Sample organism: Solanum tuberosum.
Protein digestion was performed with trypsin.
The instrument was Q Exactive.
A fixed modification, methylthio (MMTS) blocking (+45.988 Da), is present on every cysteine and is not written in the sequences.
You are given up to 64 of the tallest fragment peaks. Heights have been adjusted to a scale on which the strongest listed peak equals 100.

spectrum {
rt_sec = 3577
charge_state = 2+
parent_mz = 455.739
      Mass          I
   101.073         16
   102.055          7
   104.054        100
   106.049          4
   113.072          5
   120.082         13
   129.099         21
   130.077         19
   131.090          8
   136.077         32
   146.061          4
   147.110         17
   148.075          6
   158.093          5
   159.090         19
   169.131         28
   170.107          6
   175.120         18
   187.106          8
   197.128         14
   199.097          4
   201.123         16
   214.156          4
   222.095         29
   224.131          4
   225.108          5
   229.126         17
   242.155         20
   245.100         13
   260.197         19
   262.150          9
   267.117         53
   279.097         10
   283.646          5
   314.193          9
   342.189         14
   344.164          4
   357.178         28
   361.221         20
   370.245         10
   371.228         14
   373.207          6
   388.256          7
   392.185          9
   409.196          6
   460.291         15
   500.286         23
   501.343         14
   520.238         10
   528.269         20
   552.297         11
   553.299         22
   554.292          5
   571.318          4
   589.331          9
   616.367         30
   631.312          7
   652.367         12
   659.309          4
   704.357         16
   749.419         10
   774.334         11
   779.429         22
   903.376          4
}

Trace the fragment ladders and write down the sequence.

Taking the precursor at m/z 455.739 with its charge of 2+, we get a neutral mass of 909.463 Da.

y ladder (C-terminus first), start = water + proton (19.018):
y1 147.110: +128.092 = K
y2 260.197: +113.087 = L/I
y3 388.256: +128.059 = Q
y4 501.343: +113.087 = L/I
y5 616.367: +115.024 = D
y6 779.429: +163.062 = Y
From: last y ion; to: whole peptide (MH+); difference: 131.04 = M

The match is MYDIQIK (calculated mass 909.463 Da). The mass differences alone cannot distinguish L from I.

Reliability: 0.99
Peak identities: 104.054 [imm(M)]; 267.117 [a2]; 136.077 [imm(Y)]; 616.367 [y5]; 357.178 [int. DIQ]; 779.429 [y6]; 260.197 [y2]; 147.110 [y1]; 101.073 [imm(Q)]; 371.228 [y3-NH3]; 501.343 [y4]; 520.238 [int. YDIQ]; 370.245 [y3-H2O]; 392.185 [int. YDI]; 388.256 [y3]